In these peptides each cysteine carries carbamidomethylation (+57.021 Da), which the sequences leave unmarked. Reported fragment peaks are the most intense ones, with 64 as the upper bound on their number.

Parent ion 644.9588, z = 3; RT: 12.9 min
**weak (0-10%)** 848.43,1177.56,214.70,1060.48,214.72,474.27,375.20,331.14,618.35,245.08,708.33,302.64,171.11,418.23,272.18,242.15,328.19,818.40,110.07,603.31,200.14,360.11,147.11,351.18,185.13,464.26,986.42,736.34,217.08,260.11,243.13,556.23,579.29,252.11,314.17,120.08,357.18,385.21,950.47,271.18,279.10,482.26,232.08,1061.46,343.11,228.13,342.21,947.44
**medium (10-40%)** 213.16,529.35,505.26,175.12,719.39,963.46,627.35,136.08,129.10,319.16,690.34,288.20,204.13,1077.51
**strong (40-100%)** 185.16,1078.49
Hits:
1) HNVIDEYDEQSEVAER (confidence 99%)
Mods: none | Elemental formula: C80H121N23O33 | Theoretical neutral mass: 1931.8497 Da | Mass error: +2.5 ppm | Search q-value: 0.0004 | Source protein: Thioredoxin domain-containing protein (LOC100829825, I1IAR3) | Location: 148-163 | Species: Brachypodium distachyon | Precursor neutral mass: 1931.855 Da | Order not shown by the fragments: H1-N2, Y7-D8, A14-E15
Assignments: 110.07 [imm H] | 136.08 [imm Y] | 175.12 [y(1)] | 252.11 [b(2)] | 351.18 [b(3)] | 375.20 [y(3)] | 464.26 [b(4)] | 474.27 [y(4)] | 579.29 [b(5)] | 603.31 [y(5)] | 690.34 [y(6)] | 708.33 [b(6)] | 818.40 [y(7)] | 947.44 [y(8)] | 986.42 [b(8)]
Looks chimeric with: IVDNETISVDGK, 2+, precursor 645.33. Ions: 147.11 [y(1)] | 204.13 [y(2)] | 213.16 [b(2)] | 319.16 [y(3)] | 328.19 [b(3)] | 418.23 [y(4)] | 505.26 [y(5)] | 618.35 [y(6)] | 719.39 [y(7)] | 848.43 [y(8)] | 1077.51 [y(10)]

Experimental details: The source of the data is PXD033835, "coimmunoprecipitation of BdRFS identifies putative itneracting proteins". Derived from Brachypodium distachyon. Recorded for this sample: material: leaf; health: healthy; extract: co-immunoprecipitation eluate, in-gel trypsin digest. Proteins were proteolysed with trypsin. Recorded with HCD fragmentation (instrument: Q Exactive HF).